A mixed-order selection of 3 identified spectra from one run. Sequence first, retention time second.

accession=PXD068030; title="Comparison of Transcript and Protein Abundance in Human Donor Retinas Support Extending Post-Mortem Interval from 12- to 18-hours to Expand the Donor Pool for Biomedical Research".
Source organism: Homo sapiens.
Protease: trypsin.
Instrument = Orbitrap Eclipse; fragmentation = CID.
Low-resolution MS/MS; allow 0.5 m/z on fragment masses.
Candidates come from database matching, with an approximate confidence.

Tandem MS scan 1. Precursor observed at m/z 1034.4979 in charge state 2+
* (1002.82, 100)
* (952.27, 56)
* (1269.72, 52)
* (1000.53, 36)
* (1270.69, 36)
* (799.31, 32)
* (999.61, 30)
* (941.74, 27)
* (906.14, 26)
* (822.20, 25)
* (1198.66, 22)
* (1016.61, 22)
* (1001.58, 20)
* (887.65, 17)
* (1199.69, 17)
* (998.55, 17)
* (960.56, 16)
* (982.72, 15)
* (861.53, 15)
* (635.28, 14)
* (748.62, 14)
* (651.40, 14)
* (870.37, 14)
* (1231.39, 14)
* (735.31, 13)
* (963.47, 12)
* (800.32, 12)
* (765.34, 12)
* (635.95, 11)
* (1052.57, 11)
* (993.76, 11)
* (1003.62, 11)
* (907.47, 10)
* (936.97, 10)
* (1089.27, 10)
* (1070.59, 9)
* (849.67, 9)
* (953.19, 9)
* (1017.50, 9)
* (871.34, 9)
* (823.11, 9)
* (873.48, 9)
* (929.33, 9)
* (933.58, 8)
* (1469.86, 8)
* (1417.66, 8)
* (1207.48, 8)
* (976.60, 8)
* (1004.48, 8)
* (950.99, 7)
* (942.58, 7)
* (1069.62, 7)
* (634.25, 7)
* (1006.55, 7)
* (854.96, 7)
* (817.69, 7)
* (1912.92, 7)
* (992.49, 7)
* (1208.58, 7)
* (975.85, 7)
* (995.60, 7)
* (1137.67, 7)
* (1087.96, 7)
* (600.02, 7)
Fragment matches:
m/z 799.31: y6
m/z 870.37: y7
m/z 1207.48: y10
m/z 1417.66: y12
m/z 651.40: b3
m/z 861.53: b5
m/z 998.55: b6
m/z 1069.62: b7
m/z 1198.66: b8
m/z 600.02: b8++
m/z 1269.72: b9
m/z 887.65: b13++
m/z 952.27: b14++
m/z 634.25: b3-NH3
m/z 1052.57: b7-NH3
m/z 748.62: b11++ or b4
m/z 800.32: y6 13C
m/z 871.34: y7 13C
m/z 1199.69: b8 13C
m/z 1208.58: y10 13C
m/z 1270.69: b9 13C
Putative IDs:
1) [TMTpro]-QFAPIHAEAPEFMEM[Oxidation] (confidence 99%)
Recorded at 70.7 min

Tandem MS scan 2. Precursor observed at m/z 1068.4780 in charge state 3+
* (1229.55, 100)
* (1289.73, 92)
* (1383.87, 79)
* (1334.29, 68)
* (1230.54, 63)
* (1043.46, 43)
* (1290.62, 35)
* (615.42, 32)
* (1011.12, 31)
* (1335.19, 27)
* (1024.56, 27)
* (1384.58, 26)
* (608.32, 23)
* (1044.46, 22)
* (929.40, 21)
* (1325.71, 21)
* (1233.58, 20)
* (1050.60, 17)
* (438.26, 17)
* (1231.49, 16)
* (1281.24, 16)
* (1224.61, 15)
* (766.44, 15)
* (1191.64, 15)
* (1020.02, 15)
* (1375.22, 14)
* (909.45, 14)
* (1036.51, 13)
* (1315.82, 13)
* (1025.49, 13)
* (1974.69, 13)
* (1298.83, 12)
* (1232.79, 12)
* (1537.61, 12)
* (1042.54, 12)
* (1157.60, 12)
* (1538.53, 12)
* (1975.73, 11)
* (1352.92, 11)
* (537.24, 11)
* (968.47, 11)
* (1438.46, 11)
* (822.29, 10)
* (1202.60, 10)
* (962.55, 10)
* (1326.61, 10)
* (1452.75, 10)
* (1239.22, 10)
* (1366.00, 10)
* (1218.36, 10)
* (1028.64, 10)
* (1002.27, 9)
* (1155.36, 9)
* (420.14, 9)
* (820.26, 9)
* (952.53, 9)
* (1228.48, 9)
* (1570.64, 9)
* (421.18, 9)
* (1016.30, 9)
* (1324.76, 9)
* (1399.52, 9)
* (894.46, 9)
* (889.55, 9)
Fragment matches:
m/z 438.26: y3
m/z 537.24: y4
m/z 608.32: y5
m/z 909.45: y8
m/z 1024.56: y9
m/z 1399.52: y12
m/z 766.44: b4
m/z 929.40: b5
m/z 1043.46: b6
m/z 1229.55: b7
m/z 615.42: b7++
m/z 1570.64: b10
m/z 1191.64: b17++
m/z 1298.83: b19++
m/z 1334.29: b20++
m/z 1383.87: b21++
m/z 420.14: y3-H2O
m/z 1289.73: b19-H2O++
m/z 1044.46: b6 13C
m/z 1230.54: b7 13C
Putative IDs:
1) [TMTpro]-AQDFYNWPDESFDEMDSTLAVQQY (confidence 99%)
Recorded at 107.0 min

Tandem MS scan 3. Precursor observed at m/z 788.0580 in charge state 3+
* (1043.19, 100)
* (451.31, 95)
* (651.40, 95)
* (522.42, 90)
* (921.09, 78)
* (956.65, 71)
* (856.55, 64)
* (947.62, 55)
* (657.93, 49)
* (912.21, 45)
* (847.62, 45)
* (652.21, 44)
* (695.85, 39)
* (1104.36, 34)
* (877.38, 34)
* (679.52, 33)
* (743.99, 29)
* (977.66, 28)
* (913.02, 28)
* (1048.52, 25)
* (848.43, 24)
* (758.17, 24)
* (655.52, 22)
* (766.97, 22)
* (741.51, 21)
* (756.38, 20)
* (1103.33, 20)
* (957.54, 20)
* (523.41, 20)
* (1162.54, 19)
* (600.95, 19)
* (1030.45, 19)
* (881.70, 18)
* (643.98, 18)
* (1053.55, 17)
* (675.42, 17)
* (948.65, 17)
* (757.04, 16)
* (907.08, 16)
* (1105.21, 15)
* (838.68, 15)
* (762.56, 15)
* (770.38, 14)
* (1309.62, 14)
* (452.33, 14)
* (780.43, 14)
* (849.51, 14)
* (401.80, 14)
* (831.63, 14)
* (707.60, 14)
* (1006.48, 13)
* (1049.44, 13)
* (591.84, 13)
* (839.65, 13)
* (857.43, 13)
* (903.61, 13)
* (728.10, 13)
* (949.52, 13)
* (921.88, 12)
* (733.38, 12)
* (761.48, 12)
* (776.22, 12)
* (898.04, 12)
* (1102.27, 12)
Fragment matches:
m/z 451.31: y1
m/z 522.42: y2
m/z 651.40: y3
m/z 780.43: y4
m/z 1053.55: y7
m/z 600.95: y8++
m/z 657.93: y9++
m/z 707.60: y10++
m/z 758.17: y11++
m/z 831.63: y12++
m/z 1048.52: b9
m/z 1162.54: b10
m/z 1309.62: b11
m/z 655.52: b11++
m/z 741.51: b13++
m/z 856.55: b15++
m/z 921.09: b16++
m/z 956.65: b17++
m/z 847.62: b15-H2O++
m/z 947.62: b17-H2O++
m/z 452.33: y1 13C
m/z 523.41: y2 13C
m/z 652.21: y3 13C
m/z 1049.44: b9 13C
Putative IDs:
1) LYHSEAFTVNFGDTEEAK[TMTpro] (confidence 99%)
Recorded at 59.7 min